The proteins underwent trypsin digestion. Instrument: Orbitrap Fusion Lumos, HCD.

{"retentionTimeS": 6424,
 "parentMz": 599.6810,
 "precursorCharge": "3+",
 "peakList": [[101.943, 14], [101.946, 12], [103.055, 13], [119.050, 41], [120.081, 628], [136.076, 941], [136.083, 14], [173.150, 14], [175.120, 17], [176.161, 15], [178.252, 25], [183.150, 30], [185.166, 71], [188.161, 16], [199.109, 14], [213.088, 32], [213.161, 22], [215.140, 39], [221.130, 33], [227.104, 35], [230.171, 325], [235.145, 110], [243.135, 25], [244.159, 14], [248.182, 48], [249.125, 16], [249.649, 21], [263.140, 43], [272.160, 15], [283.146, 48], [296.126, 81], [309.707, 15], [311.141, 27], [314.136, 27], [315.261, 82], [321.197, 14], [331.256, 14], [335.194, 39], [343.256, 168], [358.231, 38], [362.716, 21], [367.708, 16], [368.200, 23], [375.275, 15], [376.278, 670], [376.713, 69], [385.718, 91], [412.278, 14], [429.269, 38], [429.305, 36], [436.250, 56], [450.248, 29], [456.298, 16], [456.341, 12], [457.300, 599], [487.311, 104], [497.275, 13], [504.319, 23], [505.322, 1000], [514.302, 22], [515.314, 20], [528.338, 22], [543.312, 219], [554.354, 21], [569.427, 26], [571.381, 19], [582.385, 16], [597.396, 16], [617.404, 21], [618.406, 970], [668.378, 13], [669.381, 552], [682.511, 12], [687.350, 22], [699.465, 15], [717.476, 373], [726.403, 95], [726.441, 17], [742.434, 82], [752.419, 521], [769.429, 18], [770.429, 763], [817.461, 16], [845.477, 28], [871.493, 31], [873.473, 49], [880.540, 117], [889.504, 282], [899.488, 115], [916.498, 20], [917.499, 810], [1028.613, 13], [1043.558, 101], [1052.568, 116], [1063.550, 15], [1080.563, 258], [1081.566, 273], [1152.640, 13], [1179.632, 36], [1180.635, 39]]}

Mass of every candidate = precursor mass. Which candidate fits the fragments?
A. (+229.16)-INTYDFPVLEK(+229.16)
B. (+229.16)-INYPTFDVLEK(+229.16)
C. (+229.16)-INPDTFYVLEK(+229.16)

C
Matched b and y ions: 9 for A, 9 for B and 14 for C.

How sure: near certain
Peak assignments: {"505.322": "y2", "618.406": "y3", "136.076": "Imm-Y", "917.499": "b6", "770.429": "b5", "376.278": "y1", "120.081": "Imm-F", "457.300": "b2", "669.381": "b4", "752.419": "b5-H2O", "717.476": "y4", "230.171": "whole tag", "889.504": "a6", "1081.566": "b7 isotope", "1080.563": "b7", "343.256": "b1", "880.540": "y5", "1052.568": "a7", "899.488": "b6-H2O", "235.145": "internal YV-CO", "487.311": "y2-H2O", "742.434": "a5", "315.261": "a1", "296.126": "internal PDT-H2O", "185.166": "internal VL-CO", "283.146": "internal FY-CO", "263.140": "internal YV", "215.140": "internal LE-CO", "1180.635": "b8 isotope", "1179.632": "b8", "429.305": "a2", "221.130": "internal TF-CO", "213.088": "internal PD", "311.141": "internal FY", "314.136": "internal PDT", "243.135": "internal LE", "213.161": "internal VL", "554.354": "b3", "249.125": "internal TF", "699.465": "y4-H2O", "309.707": "y3²⁺", "244.159": "y2-H2O²⁺"}